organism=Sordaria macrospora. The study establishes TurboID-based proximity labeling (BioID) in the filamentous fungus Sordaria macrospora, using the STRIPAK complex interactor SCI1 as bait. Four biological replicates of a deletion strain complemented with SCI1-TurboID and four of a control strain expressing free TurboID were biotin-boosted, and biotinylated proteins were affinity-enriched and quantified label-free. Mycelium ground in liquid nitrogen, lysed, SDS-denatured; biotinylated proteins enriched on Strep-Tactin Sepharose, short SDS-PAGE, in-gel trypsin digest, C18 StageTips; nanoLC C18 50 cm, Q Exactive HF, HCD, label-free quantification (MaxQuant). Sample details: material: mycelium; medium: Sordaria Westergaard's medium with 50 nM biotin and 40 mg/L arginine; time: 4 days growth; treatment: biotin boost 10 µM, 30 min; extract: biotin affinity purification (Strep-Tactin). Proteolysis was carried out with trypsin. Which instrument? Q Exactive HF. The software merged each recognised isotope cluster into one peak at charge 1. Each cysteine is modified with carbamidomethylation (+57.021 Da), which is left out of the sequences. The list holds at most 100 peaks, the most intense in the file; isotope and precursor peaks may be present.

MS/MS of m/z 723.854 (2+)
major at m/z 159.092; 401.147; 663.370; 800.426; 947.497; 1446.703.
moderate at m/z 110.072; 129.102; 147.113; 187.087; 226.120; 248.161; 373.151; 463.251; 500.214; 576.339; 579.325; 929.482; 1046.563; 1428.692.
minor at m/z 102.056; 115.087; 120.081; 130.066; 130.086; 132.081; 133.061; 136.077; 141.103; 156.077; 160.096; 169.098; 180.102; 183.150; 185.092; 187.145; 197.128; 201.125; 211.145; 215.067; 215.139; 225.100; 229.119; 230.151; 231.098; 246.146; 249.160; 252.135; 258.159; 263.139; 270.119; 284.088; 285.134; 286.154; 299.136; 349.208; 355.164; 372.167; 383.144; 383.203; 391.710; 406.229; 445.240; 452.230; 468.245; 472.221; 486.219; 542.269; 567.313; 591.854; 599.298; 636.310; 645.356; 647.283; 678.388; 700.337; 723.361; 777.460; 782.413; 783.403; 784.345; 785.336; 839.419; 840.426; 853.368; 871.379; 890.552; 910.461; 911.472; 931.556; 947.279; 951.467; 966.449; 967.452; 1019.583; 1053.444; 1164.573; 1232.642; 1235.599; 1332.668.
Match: [+27.9949]-GEWVFHSIGGTTK
How sure: strong
Close rivals: -
PTMs: formylation on the N-terminus
Monoisotopic mass: 1445.6939 Da
Share of listed intensity explained: 77%
Bonds covered: 11 of 12
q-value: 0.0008
From protein: Biotin carboxylase (SMACR_09567, A0A8S8ZG96)
Taxon: Sordaria macrospora
Observed mass: 1445.693 Da
Assigned peaks:
102.056 immonium E
110.072 immonium H
120.081 immonium F
129.102 y1-H2O
130.086 y1-NH3
147.113 y1
159.092 immonium W
160.096 immonium W isotope
201.125 int. SI
215.067 b2
225.100 int. HS
230.151 y2-H2O
248.161 y2
258.159 int. WV-CO
285.134 int. FH
286.154 int. WV
349.208 y3
372.167 int. FHS
373.151 a3
391.710 y8-H2O++
401.147 b3
406.229 y4
445.240 y5-H2O
463.251 y5
472.221 a4
500.214 b4
576.339 y6
645.356 y7-H2O
647.283 b5
663.370 y7
782.413 y8-H2O
783.403 y8-NH3
784.345 b6
800.426 y8
853.368 b7-H2O
871.379 b7
929.482 y9-H2O
947.497 y9
966.449 b8-H2O
1046.563 y10
1232.642 y11
1446.703 precursor